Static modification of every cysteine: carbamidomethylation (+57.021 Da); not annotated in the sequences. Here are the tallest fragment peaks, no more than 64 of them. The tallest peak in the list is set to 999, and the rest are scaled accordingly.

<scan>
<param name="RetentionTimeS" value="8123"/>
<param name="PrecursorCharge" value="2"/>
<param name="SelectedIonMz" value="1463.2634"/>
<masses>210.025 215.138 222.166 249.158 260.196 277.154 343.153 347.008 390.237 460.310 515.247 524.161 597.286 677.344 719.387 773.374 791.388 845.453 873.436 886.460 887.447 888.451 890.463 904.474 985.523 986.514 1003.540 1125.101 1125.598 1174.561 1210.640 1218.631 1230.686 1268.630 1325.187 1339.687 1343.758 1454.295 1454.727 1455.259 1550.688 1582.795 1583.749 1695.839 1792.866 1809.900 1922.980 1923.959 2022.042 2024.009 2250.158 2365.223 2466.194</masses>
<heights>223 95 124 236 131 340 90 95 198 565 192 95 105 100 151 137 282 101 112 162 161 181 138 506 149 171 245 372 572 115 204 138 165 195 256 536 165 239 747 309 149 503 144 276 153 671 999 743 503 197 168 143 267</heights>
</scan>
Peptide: IYLTADNLVLNLQDESFTRGSDSLIK (0.99)
Theoretical neutral mass: 2924.5131 Da
Precursor mass error: -0.3 ppm
Explained intensity: 74%
Cleavages seen: 15 of 25
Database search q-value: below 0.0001
Residues the ladder does not order: I1-Y2, T4-D6, S16-R19, G20-D22, S23-L24, I25-K26
Labelled peaks: 215.138 int(LT); 249.158 a2; 260.196 y2; 277.154 b2; 390.237 b3; 460.310 y4; 677.344 b6; 719.387 y7; 773.374 b7-H2O; 791.388 b7; 886.460 b8-H2O; 887.447 b8-NH3; 888.451 b8-NH3 iso1; 904.474 b8; 985.523 b9-H2O; 986.514 b9-NH3; 1003.540 b9; 1125.101 y20²⁺; 1125.598 y20²⁺ iso1; 1210.640 y11; 1230.686 b11; 1268.630 y23²⁺; 1325.187 y24²⁺; 1339.687 y12; 1343.758 b12; 1454.727 y13; 1582.795 y14; 1695.839 y15; 1792.866 y16-NH3; 1809.900 y16; 1922.980 y17; 2022.042 y18; 2466.194 b22

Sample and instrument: The study's record names Homo sapiens and Mus musculus. The protein sample was treated with trypsin for digestion. Measured on Q Exactive.